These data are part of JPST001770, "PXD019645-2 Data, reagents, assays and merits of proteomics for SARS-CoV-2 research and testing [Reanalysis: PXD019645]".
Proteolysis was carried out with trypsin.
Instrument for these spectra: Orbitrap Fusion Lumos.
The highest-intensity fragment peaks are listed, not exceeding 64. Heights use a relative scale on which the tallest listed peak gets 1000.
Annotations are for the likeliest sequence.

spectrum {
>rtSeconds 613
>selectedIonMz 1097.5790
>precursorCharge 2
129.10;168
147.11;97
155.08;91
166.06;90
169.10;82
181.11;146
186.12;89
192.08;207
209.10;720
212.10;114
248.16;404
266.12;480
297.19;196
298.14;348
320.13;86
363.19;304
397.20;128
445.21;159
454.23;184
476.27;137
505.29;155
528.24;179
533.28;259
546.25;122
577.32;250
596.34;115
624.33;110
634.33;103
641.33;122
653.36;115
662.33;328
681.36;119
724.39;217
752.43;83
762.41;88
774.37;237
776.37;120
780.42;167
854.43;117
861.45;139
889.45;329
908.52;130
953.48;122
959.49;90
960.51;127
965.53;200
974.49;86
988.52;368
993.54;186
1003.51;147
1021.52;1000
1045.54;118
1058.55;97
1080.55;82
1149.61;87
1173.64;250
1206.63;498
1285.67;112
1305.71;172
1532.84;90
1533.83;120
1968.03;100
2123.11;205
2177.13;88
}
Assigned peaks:
- 1021.52: y9
- 209.10: b2
- 1206.63: y11
- 266.12: b3
- 248.16: y2
- 988.52: b11
- 298.14: int. PAE
- 889.45: b10
- 662.33: b7
- 363.19: y3
- 533.28: b6
- 577.32: y5
- 1173.64: b13
- 724.39: y6
- 2123.11: y21
- 297.19: int. KPA
- 993.54: y20++
- 454.23: int. PGLEG
- 1305.71: y12
- 129.10: y1-H2O
- 445.21: int. PAEF
- 505.29: a6
- 1003.51: y9-H2O
- 181.11: a2
- 861.45: a10
- 476.27: y4
- 397.20: int. PGLE
- 546.25: int. PAEFT
- 776.37: b9
- 1045.54: b12
- 653.36: y12++
- 212.10: int. GPG
- 634.33: a7
- 1968.03: y20-H2O
- 147.11: y1
- 155.08: int. GP
- 1532.84: y15
- 186.12: int. GK
- 1149.61: y10
- 169.10: int. PA
Rank 1: AHGPGLEGGLVGKPAEFTIDTK
Match confidence: near certain
Lower-ranked matches: nothing close
Modifications: none
Formula: C98H156N26O31
Explained intensity: 76%
Bonds covered: 16 of 21
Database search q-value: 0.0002
Order taken from the database: P4-L6, P14-E16